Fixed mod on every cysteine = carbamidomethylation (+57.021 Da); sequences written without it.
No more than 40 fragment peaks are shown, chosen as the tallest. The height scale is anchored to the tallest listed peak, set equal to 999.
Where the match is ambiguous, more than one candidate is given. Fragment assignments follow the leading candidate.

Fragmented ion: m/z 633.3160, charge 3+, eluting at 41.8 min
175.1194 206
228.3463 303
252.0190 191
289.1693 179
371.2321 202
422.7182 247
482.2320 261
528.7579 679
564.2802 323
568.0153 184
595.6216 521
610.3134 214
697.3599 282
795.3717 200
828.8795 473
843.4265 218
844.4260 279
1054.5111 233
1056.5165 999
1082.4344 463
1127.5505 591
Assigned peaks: {"175.1194": "y1 +R", "482.2320": "y4 +GSY", "697.3599": "y6 +SK", "844.4260": "y7 +F", "422.7182": "y7++", "1056.5165": "y9 +PD", "528.7579": "y9++", "1127.5505": "y10 +A", "564.2802": "y10++", "828.8795": "y15++", "595.6216": "y16+++ +K", "371.2321": "b3 +IKE", "1054.5111": "b10"}
Hits:
1) IKEDDAVAPDFSKGSYR | almost certain
Error: +2.3 ppm
Bond coverage: 9 of 16
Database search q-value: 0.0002
Protein's organism: Mus musculus
Order taken from the database: D4-V7, P9-D10, S12-K13, G14-Y16

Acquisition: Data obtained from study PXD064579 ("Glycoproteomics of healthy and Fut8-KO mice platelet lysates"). The sample originates from Mus musculus. Sample conditions: material: platelet lysate; extract: HILIC glycopeptide enrichment of tryptic peptides. Proteolysis: trypsin. Fragmentation was carried out by HCD, with Orbitrap Exploris 480 as the instrument.